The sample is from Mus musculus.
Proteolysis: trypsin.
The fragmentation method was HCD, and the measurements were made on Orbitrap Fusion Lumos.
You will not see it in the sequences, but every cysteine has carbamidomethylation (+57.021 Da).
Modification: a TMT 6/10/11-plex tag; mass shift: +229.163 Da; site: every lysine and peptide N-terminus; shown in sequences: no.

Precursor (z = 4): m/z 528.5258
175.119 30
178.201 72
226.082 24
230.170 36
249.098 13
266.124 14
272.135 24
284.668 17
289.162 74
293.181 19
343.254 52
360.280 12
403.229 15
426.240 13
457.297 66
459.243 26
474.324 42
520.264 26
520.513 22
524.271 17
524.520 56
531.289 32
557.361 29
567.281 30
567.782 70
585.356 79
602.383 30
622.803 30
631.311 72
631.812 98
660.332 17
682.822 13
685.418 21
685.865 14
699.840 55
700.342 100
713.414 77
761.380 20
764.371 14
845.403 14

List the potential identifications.
  LNQQHQTDRTELENR, probability 99%

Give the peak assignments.
y1+ 175.119 | y2+ 289.162 | y4+ 531.289 | y5+ 660.332 | y6+ 761.380 | y7++ 459.243 | y9++ 567.281 | y10++ 631.311 | y11++ 699.840 | b1+ 343.254 | b2+ 457.297 | b3+ 585.356 | b4+ 713.414 | y2-NH3+ 272.135 | y10-NH3++ 622.803 | a3+ 557.361 | a4+ 685.418 | p-NH3++++ 524.271 | internal QH 266.124 | whole tag 230.170 | y10++ M+1 631.812